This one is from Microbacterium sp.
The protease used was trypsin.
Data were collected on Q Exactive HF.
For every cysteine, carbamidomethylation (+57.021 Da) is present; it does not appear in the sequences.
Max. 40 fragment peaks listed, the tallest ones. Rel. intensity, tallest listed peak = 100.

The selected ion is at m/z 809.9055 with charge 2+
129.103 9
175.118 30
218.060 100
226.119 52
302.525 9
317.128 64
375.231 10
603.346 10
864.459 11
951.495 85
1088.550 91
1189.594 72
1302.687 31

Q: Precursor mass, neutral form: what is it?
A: First m/z − 1.00728, then × 2: 1617.796 Da.

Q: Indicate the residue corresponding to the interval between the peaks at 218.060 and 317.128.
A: Delta = 99.068; match: valine (V) (residue mass 99.068).

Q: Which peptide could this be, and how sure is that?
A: GCVLTHSNFVELSR
How sure: 99%

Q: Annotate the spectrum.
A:
175.118: y1
218.060: b2
317.128: b3
375.231: y3
603.346: y5
864.459: y7
951.495: y8
1088.550: y9
1189.594: y10
1302.687: y11